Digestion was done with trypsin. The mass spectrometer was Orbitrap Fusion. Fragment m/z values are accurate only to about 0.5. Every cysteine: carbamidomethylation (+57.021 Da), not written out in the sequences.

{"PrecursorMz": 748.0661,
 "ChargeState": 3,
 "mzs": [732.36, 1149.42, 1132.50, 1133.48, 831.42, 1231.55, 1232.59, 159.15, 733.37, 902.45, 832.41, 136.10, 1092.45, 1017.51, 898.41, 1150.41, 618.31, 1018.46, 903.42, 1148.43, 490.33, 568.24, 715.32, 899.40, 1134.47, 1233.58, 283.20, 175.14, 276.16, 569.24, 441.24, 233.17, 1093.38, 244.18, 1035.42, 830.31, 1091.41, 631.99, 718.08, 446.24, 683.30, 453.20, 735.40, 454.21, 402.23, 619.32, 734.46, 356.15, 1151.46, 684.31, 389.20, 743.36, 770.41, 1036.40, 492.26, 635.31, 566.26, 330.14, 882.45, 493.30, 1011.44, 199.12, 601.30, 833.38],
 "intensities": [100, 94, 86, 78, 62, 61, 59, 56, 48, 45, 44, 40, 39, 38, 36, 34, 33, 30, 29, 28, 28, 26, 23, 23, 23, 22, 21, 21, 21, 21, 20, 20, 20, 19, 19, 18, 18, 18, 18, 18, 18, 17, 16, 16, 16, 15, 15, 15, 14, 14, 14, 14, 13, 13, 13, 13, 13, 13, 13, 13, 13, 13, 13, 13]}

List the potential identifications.
- YPGKPINQIVDDAVNQTLTR | 99%

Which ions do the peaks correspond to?
imm(Y) = 136.10, y_1 = 175.14, a_2 = 233.17, y_2 = 276.16, y_3 = 389.20, b_4 = 446.24, y_4 = 490.33, y_5-NH3 = 601.30, y_5 = 618.31, y_5 13C = 619.32, y_6-NH3 = 715.32, y_6 = 732.36, y_6 13C = 733.37, b_7 = 770.41, y_7 = 831.42, b_8 = 898.41, b_8 13C = 899.40, y_8 = 902.45, y_8 13C = 903.42, b_9 = 1011.44, y_9 = 1017.51, y_9 13C = 1018.46, y_10 = 1132.50, y_10 13C = 1133.48, y_11 = 1231.55, y_11 13C = 1232.59

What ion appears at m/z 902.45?
m/z 902.45 is y_8: the last 8 residues (AVNQTLTR), charge 1+.

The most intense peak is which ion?
m/z 732.36 corresponds to y_6, i.e. the last 6 residues (NQTLTR), charge 1+.